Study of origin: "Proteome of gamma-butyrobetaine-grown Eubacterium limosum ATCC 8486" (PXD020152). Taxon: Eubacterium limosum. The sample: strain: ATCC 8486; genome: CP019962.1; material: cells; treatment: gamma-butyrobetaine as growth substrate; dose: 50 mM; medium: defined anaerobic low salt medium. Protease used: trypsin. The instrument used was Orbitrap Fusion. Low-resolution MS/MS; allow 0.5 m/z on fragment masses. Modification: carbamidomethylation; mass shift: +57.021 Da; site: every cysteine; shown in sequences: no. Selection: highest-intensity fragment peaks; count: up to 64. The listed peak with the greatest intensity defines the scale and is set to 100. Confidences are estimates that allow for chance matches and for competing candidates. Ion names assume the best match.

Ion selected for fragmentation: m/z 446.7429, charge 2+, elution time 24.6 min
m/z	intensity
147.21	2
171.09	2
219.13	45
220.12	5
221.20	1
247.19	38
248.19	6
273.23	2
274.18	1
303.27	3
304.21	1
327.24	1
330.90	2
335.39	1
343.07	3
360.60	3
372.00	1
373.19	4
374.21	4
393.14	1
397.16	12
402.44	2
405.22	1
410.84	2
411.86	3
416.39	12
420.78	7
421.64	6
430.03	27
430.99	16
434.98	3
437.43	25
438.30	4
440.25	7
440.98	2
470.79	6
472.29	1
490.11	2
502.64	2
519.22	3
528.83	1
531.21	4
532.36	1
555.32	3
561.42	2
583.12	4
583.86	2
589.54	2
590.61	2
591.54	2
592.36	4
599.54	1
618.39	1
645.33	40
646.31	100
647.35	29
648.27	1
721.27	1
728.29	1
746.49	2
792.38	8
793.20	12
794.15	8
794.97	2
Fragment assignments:
* 303.27 = y3 +GVK
* 531.21 = y5 +EV
* 646.31 = y6 +N(+0.98)
* 793.20 = y7 +F
* 397.16 = y7++
* 247.19 = b2 +VF
* 746.49 = b7
* 219.13 = a2
* 437.43 = p-H2O++
* 532.36 = y5 M+1
Interpretation: VFN(+0.98)EVGVK
Posterior probability: 75%
Next best: something unlisted 25%